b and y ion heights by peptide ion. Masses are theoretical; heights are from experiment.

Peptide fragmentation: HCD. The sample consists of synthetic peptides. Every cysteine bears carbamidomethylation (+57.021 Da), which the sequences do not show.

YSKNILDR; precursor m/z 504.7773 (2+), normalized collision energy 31
175.119	34	y1
251.103	12	b2
290.146	8	y2
379.198	5	b3
379.730	67	y6 2+
403.230	27	y3
423.246	70	y7 2+
493.241	11	b4
516.314	30	y4
606.325	5	b5
630.357	100	y5
719.409	2	b6
758.452	38	y6
834.436	5	b7
845.484	28	y7

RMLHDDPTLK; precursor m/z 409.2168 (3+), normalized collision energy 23
147.113	26	y1
260.197	7	y2
269.650	23	b4 2+
288.149	2	b2
327.163	18	b5 2+
361.245	2	y3
384.677	100	b6 2+
401.233	22	b3
413.209	6	y7 2+
433.203	9	b7 2+
458.297	46	y4
483.727	40	b8 2+
538.292	4	b4
540.269	7	b9 2+
573.324	7	y5
653.319	3	b5
688.351	25	y6
768.346	12	b6
966.446	4	b8

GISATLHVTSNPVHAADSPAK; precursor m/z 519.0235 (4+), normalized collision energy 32
147.113	21	y1
171.113	35	b2
218.150	4	y2
258.145	5	b3
315.203	11	y3
398.701	47	y8 2+
402.235	31	y4
448.235	3	y9 2+
472.253	2	b14 3+
496.762	18	y10 2+
510.927	20	y15 3+
517.262	6	y5
519.611	3	b16 3+
541.285	2	b11 2+
548.622	8	y16 3+
553.783	4	y11 2+
582.304	12	y17 3+
588.299	17	y6
597.299	6	y12 2+
605.983	12	y18 3+
634.994	100	y19 3+
647.823	24	y13 2+
659.336	39	y7
680.373	1	b7
697.357	21	y14 2+
765.887	23	y15 2+
778.913	1	b16 2+
796.395	76	y8
822.429	3	y16 2+
872.952	2	y17 2+
879.942	2	b18 2+
895.463	6	y9
992.516	7	y10
1193.591	2	y12
1294.639	4	y13

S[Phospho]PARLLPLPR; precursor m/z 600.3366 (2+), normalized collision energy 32
175.119	5	y1
272.172	3	y2
432.793	5	y7 2+
468.311	15	y8 2+
482.309	7	y4
516.837	100	y9 2+
595.393	4	y5
708.477	6	y6
718.365	1	b6

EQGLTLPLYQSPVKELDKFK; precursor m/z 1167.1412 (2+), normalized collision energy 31
147.113	4	y1
258.108	13	b2
294.181	12	y2
315.130	16	b3
422.276	19	y3
428.214	8	b4
529.262	15	b5
537.303	9	y4
642.346	15	b6
650.387	8	y5
741.404	4	y12 2+
779.430	8	y6
846.472	43	y14 2+
903.014	10	y15 2+
907.525	7	y7
953.538	10	y16 2+
1010.080	3	y17 2+
1038.591	9	y18 2+
1094.088	7	b19 2+
1103.646	25	y9
1190.678	26	y10
1318.737	9	y11
1481.800	15	y12
1594.884	5	y13
1691.937	100	y14
1805.021	8	y15
1906.068	5	y16

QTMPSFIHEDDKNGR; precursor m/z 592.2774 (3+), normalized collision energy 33
175.119	5	y1
230.114	11	b2
232.140	2	y2
237.643	1	y4 2+
295.156	5	y5 2+
346.183	6	y3
361.154	2	b3
417.191	4	y7 2+
474.278	19	y4
485.720	40	y8 2+
542.263	12	y9 2+
589.305	12	y5
615.797	17	y10 2+
659.313	38	y11 2+
704.332	17	y6
707.839	100	y12 2+
773.359	21	y13 2+
823.883	3	y14 2+
833.375	30	y7
970.434	33	y8
1083.518	7	y9
1230.586	1	y10
1317.618	3	y11

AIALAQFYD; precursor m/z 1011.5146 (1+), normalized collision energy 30
185.128	42	b2
256.166	100	b3
297.108	15	y2
369.250	32	b4
440.287	26	b5
444.177	8	y3
568.345	12	b6
572.235	4	y4
715.414	10	b7

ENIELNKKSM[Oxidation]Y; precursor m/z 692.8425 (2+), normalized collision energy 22
182.081	5	y1
244.093	100	b2
329.117	25	y2
357.177	48	b3
416.149	37	y3
450.236	6	y7 2+
486.219	43	b4
514.758	25	y8 2+
528.788	6	b9 2+
544.244	40	y4
571.300	100	y9 2+
599.304	18	b5
602.306	91	b10 2+
628.321	69	y10 2+
672.339	30	y5
713.346	6	b6
786.381	73	y6
841.441	7	b7
899.466	77	y7
969.536	33	b8
1028.508	77	y8
1056.568	11	b9
1141.592	20	y9

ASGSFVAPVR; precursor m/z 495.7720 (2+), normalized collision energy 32
159.076	22	b2
175.119	10	y1
216.098	3	b3
303.130	7	b4
344.711	3	y6 2+
371.240	37	y3
442.277	100	y4
450.198	3	b5
541.346	95	y5
549.267	1	b6
688.414	52	y6
775.446	17	y7
832.468	42	y8
919.500	6	y9

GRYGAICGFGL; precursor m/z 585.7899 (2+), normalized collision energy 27
132.102	24	y1
189.123	93	y2
214.130	6	b2
336.192	18	y3
377.193	2	b3
389.687	6	b7 2+
393.213	10	y4
418.198	21	b8 2+
434.215	3	b4
491.732	16	b9 2+
505.252	15	b5
520.243	17	b10 2+
553.244	30	y5
618.336	72	b6
666.328	5	y6
778.366	50	b7
835.388	84	b8
957.450	3	y9
982.456	100	b9
1039.478	41	b10